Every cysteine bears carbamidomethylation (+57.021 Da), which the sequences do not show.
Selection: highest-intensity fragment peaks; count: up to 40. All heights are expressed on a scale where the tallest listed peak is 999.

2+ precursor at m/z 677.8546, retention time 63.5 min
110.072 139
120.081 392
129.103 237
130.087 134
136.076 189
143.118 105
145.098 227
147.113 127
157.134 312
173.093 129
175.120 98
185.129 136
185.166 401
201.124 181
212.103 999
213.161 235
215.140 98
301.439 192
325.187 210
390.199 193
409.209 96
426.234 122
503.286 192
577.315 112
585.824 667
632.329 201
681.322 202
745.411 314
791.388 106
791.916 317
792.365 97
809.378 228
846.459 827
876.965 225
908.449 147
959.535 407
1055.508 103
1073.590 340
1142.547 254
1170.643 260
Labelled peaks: 147.113 y1 +K, 681.322 y6, 809.378 y7 +Q, 908.449 y8 +V, 1055.508 y9 +F, 1142.547 y10 +S, 213.161 b2 +VL, 129.103 y1-H2O, 130.087 y1-NH3, 792.365 y7-NH3, 185.166 a2, 120.081 imm F
Candidates, best first:
1) VLSFVQSFQDGK (confidence 0.99)
Formula: C62H95N15O19; Error: +1.3 ppm; Bond coverage: 6 of 11; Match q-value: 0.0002; Species: Danio rerio; Measured neutral mass: 1353.695 Da; Order not shown by the fragments: V1-L2, S7-G11

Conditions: Sample species: Danio rerio. Label-free proteomics of the zebrafish gastrointestinal tract to identify proteins underlying sexual dimorphism in digestion, absorption and drug metabolism. Sample conditions: material: gastrointestinal tract. Enzymatic digestion was performed using trypsin. Instrument: Q Exactive HF (fragmentation by HCD).